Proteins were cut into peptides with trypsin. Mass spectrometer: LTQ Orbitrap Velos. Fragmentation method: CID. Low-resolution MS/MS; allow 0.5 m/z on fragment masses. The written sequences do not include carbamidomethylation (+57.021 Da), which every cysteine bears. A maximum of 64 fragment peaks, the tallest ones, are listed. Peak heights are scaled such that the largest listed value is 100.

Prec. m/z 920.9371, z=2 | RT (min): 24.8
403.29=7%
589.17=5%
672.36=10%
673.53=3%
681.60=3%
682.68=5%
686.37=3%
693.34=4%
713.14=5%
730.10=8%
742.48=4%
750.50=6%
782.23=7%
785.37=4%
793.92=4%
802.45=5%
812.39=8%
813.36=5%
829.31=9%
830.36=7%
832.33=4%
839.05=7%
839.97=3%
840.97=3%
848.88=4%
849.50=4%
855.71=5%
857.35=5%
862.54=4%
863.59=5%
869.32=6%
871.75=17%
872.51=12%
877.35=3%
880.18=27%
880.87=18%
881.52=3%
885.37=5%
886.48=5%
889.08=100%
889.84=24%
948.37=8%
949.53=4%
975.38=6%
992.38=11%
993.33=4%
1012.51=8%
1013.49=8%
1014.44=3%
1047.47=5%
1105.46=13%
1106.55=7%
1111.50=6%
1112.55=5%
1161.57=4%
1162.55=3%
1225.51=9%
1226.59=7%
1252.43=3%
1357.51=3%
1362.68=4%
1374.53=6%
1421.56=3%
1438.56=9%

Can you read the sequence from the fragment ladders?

Precursor (2+) at m/z 920.9371: neutral mass 1839.860 Da.

y ladder, read from the C-terminal end, beginning with water plus a proton (19.018):
y? 403.29: +384.27 = an open gap
y? 589.17: +185.88 = a gap, perhaps W, or A + D, or E + G, or S + V
y? 849.50: +260.33 = a gap, perhaps E + M, or F + L/I, or L/I + M(+15.99), or P + Y
y? 1012.51: +163.01 = Y
y? 1111.50: +98.99 = V
y? 1225.51: +114.01 = N
y? 1362.68: +137.17 = H
Step from the final y ion to the whole peptide (MH+): 478.19 = an open gap

b ions in order from the N-terminus, measured from a proton (1.007):
b? 730.10: +729.09 = an open gap
b? 829.31: +99.21 = V
b? 992.38: +163.07 = Y
b? 1105.46: +113.08 = L/I
b? 1252.43: +146.97 = tentatively F, or M(+15.99)
b? 1438.56: +186.13 = a gap, perhaps W, or A + D, or E + G, or S + V
From the last b ion up to MH+ less water: 384.30 = an open gap

That gives {478.19}HNVYL{146.97}{186.13}{384.27}; these steps do not settle the rest. L is written for L/I.

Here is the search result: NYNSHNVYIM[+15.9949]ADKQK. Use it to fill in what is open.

Gap 478.19 -> NYNS (478.181)
Gap 146.97 -> M[+15.9949] (147.035)
Gap 186.13 -> AD (186.064)
Gap 384.27 -> KQK (384.249)
The whole peptide comes to 1839.857 Da, against 1839.860 measured.

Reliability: 0.99
Matched peaks:
y3+: 403.29
y5+: 589.17
b6-NH3+: 713.14
b6+: 730.10
b7-NH3+: 812.39
b7-NH3+ iso1: 813.36
b7+: 829.31
y7-NH3+: 832.33
y7+: 849.50
b8-NH3+: 975.38
b8+: 992.38
b8+ iso1: 993.33
y8+: 1012.51
b9+: 1105.46
b9+ iso1: 1106.55
y9+: 1111.50
y9+ iso1: 1112.55
y10+: 1225.51
y10+ iso1: 1226.59
b10+: 1252.43
y11+: 1362.68
b12-NH3+: 1421.56
b12+: 1438.56